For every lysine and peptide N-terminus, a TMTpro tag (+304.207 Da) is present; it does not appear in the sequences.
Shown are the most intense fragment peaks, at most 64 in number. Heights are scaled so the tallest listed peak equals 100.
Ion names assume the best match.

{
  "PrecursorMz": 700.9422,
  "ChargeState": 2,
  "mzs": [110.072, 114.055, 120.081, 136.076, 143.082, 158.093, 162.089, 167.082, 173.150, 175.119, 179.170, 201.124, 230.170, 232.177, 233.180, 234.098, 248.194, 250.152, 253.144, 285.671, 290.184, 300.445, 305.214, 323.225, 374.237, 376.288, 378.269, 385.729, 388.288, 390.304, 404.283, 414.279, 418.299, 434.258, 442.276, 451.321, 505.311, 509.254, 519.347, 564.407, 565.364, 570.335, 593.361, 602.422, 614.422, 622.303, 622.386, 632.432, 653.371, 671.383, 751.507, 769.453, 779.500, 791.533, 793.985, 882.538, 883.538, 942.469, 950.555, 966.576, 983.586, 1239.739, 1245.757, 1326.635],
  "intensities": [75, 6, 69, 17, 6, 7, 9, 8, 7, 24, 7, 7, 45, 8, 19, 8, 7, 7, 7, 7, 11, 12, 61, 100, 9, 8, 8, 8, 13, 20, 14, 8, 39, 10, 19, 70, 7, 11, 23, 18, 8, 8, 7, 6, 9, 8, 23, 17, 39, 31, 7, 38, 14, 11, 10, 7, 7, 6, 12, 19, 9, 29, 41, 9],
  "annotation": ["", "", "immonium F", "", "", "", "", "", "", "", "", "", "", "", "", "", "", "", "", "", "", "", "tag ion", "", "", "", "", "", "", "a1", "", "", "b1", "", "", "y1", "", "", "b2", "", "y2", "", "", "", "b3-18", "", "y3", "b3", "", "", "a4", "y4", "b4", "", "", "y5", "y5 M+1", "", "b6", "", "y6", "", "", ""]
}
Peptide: LTLFGNK (very strong)
PTMs: only the fixed ones; Formula: C53[13C]14H111N11[15N]4O16; Calculated monoisotopic mass: 1399.8684 Da; Intensity explained: 36%; Bonds covered: 6 of 6; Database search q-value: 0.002; Protein match: Leucine-rich repeats and immunoglobulin-like domains protein 1 (LRIG1, Q96JA1); Location: 387-393; Species: Homo sapiens; Residues whose order the peaks leave open: none

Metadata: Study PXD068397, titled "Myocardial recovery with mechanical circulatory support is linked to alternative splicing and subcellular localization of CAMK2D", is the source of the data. The origin of the sample is Homo sapiens. The digestion used trypsin. Spectra from Q Exactive HF-X. Note that fragments of known charge are reported as if singly charged.